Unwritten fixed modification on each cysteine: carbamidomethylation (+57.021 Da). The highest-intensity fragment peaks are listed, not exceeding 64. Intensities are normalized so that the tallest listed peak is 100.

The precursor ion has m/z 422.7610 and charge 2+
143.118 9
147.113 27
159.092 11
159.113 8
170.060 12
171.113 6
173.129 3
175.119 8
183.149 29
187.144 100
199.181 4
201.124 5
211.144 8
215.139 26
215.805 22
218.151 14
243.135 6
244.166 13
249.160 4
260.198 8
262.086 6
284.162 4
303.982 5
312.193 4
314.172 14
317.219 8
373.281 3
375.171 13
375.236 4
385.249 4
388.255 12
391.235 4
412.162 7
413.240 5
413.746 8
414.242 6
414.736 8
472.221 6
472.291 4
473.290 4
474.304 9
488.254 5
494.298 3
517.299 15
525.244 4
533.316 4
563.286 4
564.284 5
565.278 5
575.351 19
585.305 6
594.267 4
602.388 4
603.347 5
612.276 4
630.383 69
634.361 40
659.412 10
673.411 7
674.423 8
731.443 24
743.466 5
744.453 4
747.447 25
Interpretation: TLLEAVAK
P(correct): 0.99
Alternative assignments: n/a
PTMs: none
Theoretical neutral mass: 843.5066 Da
Error: +1.0 ppm
Matched intensity: 40%
Backbone bonds with an ion: 7 of 7
Taxon: Bos taurus
Neutral mass: 843.507 Da
Peak labels:
y1: 147.113
a2: 187.144
y2-NH3: 201.124
b2: 215.139
y2: 218.151
int. LEA: 314.172
y3: 317.219
y4: 388.255
int. LEAV: 413.240
y5: 517.299
y6: 630.383
y7: 743.466

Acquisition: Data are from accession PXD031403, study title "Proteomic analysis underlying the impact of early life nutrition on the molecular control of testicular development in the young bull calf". The material is from Bos taurus. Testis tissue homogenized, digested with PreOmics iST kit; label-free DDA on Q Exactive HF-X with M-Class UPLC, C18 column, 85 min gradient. Sample details: material: testes parenchyma. Peptides were produced with trypsin as the protease. Ions fragmented via HCD.